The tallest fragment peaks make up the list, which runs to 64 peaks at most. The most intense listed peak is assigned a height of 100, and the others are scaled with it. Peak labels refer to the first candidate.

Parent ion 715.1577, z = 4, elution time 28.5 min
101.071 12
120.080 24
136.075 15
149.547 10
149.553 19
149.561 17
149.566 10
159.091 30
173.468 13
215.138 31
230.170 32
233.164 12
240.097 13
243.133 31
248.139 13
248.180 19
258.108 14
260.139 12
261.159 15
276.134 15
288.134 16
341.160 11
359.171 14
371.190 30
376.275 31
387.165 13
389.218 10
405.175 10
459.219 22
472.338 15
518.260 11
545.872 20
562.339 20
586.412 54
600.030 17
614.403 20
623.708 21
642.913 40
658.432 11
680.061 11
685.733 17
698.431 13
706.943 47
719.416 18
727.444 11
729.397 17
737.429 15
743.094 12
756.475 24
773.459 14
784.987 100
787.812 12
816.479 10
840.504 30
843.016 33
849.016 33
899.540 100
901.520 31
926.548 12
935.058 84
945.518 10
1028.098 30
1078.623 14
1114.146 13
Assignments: 784.987 y10++, 899.540 y12++, 935.058 y13++, 586.412 y3, 706.943 y8++, 642.913 y7++, 849.016 y11++, 230.170 cleaved tag, 243.133 b2, 376.275 y1, 215.138 a2, 1028.098 y14++, 371.190 b3, 840.504 y11-NH3++, 159.091 W immonium, 120.080 F immonium, 756.475 y9++, 623.708 y13+++, 545.872 y5++, 614.403 y6++, 719.416 y15+++, 685.733 y14+++, 600.030 y12+++, 288.134 int. TW, 472.338 y4++, 276.134 int. QF, 261.159 int. FL, 258.108 int. EQ, 1078.623 y15++, 359.171 int. ATW, 387.165 int. EQF-H2O, 1114.146 y16++, 248.139 int. QF-CO, 240.097 int. EQ-H2O, 698.431 y8-NH3++, 926.548 y13-NH3++, 743.094 y16+++, 101.071 Q immonium, 233.164 int. FL-CO, 260.139 int. TW-CO, 341.160 int. ATW-H2O, 518.260 b4, 405.175 int. EQF, 389.218 int. QFL
Likeliest peptide: IEQFLATWATQGVQGHFK[TMT6plex]PLK[TMT6plex]
Reliability: confident, 99%
Modifications: a TMT 6/10/11-plex tag on K18 and a TMT 6/10/11-plex tag on K21 | Formula: C129[13C]8H211N31[15N]2O33 | Cleavages seen: 18 of 20 | Organism: Chaetomium thermophilum

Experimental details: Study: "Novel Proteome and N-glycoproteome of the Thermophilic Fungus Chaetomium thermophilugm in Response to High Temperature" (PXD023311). This sample is of Thermochaetoides thermophila origin. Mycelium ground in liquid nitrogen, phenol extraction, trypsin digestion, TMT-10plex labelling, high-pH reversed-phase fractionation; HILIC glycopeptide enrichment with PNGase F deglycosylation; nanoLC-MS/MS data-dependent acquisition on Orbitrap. Sample conditions: strain: CGMCC 3.17990; material: mycelium; medium: CCM medium; time: 3 days growth; temperature: 30, 50 and 55 °C mixed in one TMT set; fraction: 9. Protease used: trypsin. Instrument: Q Exactive Plus, HCD.